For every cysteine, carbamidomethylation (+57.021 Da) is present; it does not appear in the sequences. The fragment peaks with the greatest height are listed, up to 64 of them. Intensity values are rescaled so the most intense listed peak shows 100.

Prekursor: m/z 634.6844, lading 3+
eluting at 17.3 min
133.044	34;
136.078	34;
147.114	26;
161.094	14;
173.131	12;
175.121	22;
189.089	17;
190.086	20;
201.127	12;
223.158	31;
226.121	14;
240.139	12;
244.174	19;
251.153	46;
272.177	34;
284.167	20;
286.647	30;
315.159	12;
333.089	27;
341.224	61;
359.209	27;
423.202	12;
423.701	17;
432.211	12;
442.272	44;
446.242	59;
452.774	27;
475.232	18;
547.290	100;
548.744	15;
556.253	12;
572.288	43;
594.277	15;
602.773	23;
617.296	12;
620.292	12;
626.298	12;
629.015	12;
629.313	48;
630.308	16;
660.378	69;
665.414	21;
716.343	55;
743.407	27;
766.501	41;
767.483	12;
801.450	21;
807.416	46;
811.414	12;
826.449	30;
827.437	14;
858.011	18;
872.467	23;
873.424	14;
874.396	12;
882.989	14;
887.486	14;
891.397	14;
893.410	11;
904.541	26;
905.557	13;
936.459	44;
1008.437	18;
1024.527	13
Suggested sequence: HLLDDNGQDKPVKPPTK (very strong)
Mass error: +16.1 ppm
Matched intensity: 19%
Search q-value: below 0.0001
Precursor neutral mass: 1901.031 Da
Stretches of unproven order: L3-D4, N6-Q8, V12-K13, P14-T16
Labelled peaks:
ion	m/z
y1	147.11
a2	223.16
b4^2	240.14
b2	251.15
y4	442.27
b5	594.28
b11^2	617.30
parent-NH3^3	629.02
y7	766.50
y15^2	826.45
y16^2	882.99
b8	893.41
b9	1008.44

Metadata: The biological source of the sample is Homo sapiens. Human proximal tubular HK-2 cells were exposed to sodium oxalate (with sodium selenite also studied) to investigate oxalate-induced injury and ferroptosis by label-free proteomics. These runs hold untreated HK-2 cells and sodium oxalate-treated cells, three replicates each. Experimental condition: strain: HK-2; material: cells; treatment: sodium oxalate. The digest was prepared with trypsin. Recorded with HCD fragmentation (instrument: Q Exactive).